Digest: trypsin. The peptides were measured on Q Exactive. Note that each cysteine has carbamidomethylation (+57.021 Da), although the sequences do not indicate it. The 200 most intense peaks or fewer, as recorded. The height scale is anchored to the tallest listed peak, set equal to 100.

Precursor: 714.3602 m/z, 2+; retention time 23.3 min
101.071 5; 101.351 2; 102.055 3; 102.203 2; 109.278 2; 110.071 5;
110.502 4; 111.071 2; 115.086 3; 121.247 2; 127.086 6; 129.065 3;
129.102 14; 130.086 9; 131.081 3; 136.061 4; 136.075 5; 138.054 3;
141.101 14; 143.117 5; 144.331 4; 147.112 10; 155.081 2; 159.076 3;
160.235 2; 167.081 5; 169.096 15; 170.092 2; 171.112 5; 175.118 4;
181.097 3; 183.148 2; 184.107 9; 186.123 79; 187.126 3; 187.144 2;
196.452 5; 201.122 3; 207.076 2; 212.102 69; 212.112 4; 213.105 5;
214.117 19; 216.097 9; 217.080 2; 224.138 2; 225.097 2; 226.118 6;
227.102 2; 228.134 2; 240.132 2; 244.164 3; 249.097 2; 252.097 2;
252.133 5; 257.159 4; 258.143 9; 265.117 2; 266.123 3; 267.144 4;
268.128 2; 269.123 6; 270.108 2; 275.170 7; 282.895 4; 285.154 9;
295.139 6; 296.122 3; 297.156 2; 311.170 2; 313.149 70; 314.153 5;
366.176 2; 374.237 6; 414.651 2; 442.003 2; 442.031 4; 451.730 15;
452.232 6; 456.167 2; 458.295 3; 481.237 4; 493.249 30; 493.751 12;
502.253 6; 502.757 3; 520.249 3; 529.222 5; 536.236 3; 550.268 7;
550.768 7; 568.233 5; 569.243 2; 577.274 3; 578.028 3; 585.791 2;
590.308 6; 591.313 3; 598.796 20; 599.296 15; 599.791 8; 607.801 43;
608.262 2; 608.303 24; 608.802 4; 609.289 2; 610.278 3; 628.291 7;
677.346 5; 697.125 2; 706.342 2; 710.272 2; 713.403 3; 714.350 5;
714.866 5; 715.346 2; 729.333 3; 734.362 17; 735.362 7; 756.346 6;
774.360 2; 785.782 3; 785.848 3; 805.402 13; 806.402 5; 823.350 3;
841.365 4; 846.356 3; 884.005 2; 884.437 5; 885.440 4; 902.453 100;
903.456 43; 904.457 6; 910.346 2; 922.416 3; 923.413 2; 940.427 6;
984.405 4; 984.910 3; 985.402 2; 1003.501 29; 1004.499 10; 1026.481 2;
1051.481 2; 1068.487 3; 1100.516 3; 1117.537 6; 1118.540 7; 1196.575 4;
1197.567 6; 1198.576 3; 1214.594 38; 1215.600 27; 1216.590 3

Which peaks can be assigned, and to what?
Imm-Q at 101.07, Imm-E at 102.06, int AG at 129.07, y1-H2O at 129.10, y1-NH3 at 130.09, int PA-CO at 141.10, y1 at 147.11, int PA at 169.10, int PN-CO at 184.11, a2 at 186.12, a2+i at 187.13, int PN at 212.10, int PN+i at 213.11, b2 at 214.12, int NT at 216.10, int SE at 217.08, int PAG at 226.12, int VQ at 228.13, y2-H2O at 257.16, y2-NH3 at 258.14, y2 at 275.17, int PNT-H2O at 295.14, b3 at 311.17, int PNT at 313.15, int PNT+i at 314.15, y3 at 374.24, y9^2 at 451.73, y9^2+i at 452.23, int PNTPA at 481.24, y10-H2O^2 at 493.25, y10-H2O^2+i at 493.75, y10^2 at 502.25, y10^2+i at 502.76, int PAGSSE at 529.22, y11-H2O^2 at 550.27, y11-H2O^2+i at 550.77, y5 at 590.31, y5+i at 591.31, y12-H2O^2 at 598.80, y12-H2O^2+i at 599.30, y12^2 at 607.80, y12^2+i at 608.30, y12^2+2i at 608.80, y6 at 677.35, y7 at 734.36, y7+i at 735.36, y8 at 805.40, y8+i at 806.40, y9-H2O at 884.44, y9-H2O+i at 885.44, y9 at 902.45, y9+i at 903.46, y9+2i at 904.46, y10 at 1003.50, y10+i at 1004.50, y11-NH3 at 1100.52, y11 at 1117.54, y11+i at 1118.54, y12-H2O at 1196.58, y12-NH3 at 1197.57, y12-NH3+i at 1198.58, y12 at 1214.59, y12+i at 1215.60

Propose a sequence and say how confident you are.
NVPNTPAGSSEVQK - 0.99

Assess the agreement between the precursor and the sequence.
With a calculated m/z of 714.3599, the error comes to +0.4 ppm.

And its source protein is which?
Matrin-type domain-containing protein (LOC115580872, A0A671XJJ4), residues 865 to 878.